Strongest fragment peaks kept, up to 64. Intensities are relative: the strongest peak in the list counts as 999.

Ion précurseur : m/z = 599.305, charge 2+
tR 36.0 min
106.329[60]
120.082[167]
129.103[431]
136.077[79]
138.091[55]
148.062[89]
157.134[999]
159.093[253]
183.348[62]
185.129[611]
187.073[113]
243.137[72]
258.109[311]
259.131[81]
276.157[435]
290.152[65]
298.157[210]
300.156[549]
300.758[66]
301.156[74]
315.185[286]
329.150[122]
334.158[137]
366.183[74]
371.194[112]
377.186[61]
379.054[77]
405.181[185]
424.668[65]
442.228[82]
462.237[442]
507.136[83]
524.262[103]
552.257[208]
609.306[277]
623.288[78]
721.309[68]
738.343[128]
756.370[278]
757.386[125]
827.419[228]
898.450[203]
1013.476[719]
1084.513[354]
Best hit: LADAAFFWKE 99%
Mods: none
Observed mass: 1196.595 Da
Order not fixed by the main ion series: none
Identified fragments: 148.062 y1+, 276.157 y2+, 462.237 y3+, 609.306 y4+, 756.370 y5+, 827.419 y6+, 898.450 y7+, 1013.476 y8+, 1084.513 y9+, 185.129 b2+, 300.156 b3+, 371.194 b4+, 442.228 b5+, 259.131 y2-NH3+, 157.134 a2+, 187.073 int AD, 258.109 int ADA, 290.152 int AAF, 315.185 int WK, 334.158 int FW, 366.183 int AFF, 405.181 int DAAF, 120.082 imm F, 159.093 imm W

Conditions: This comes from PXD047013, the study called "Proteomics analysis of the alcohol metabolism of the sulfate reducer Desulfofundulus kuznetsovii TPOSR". Organism: Desulfofundulus sp. TPOSR. Experimental condition: strain: TPOSR (DSM 110707); genome: GCF_011393055.1; material: cells; treatment: methanol (20 mM) as electron donor; time: mid-exponential phase. The digestion used trypsin. The mass spectrometer used was Orbitrap Exploris 480, with HCD as the fragmentation method.